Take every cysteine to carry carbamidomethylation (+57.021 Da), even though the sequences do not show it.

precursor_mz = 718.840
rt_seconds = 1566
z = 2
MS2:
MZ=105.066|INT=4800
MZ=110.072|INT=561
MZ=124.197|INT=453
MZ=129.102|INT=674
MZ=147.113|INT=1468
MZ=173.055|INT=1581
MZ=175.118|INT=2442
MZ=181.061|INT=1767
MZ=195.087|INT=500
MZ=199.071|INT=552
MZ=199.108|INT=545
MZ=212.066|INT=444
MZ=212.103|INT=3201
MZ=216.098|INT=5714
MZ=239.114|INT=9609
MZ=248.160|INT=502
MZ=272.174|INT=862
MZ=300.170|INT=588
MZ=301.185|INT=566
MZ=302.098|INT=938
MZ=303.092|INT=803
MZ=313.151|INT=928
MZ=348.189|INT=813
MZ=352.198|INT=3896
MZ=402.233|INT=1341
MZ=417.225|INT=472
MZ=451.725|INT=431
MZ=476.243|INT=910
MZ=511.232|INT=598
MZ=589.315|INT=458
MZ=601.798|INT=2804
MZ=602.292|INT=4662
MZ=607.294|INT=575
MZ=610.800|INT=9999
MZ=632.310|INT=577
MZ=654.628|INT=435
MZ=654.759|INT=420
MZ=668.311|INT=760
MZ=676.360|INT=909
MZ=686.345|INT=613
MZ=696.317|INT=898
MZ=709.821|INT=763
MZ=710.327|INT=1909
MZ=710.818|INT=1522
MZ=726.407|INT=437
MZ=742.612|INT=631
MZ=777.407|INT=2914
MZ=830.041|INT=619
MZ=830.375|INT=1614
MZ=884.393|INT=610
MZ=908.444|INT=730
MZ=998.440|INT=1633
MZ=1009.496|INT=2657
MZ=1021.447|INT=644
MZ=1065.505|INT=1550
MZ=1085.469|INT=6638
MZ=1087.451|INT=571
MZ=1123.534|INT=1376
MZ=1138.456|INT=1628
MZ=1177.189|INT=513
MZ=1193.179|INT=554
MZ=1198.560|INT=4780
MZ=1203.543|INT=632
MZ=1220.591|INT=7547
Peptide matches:
- SQPNTMTSLQNSK with an M+1 precursor: strong, 85%
- SQ(+0.98)PNTMTSLQNSK: very weak, 5%
Formula: C57H98N18O23S
Intensity explained: 39%
Source protein: ATPase family AAA domain-containing protein 5 (ATAD5, Q96QE3)
Species: Homo sapiens
Precursor neutral mass: 1435.665 Da (M+1 peak)
Stretches of unproven order: S1-Q2, S8-L9, N11-S12
Peaks accounted for under the best match:
| m/z | ion |
|---|---|
| 129.102 | y1-H2O |
| 147.113 | y1 |
| 199.071 | b2-NH3 |
| 216.098 | b2 |
| 313.151 | b3 |
| 348.189 | y3 |
| 476.243 | y4 |
| 601.798 | y11-H2O++ |
| 602.292 | y11-NH3++ |
| 610.800 | y11++ |
| 676.360 | y6 |
| 777.407 | y7 |
| 908.444 | y8 |
| 1009.496 | y9 |
| 1123.534 | y10 |
| 1220.591 | y11 |

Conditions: The material is from Homo sapiens. Conditions of this sample: strain: U2OS; treatment: hydroxyurea; time: 24 h; extract: His10-SUMO-2 conjugate purification (denaturing). For digestion, trypsin was used. Precursor fragmentation: HCD.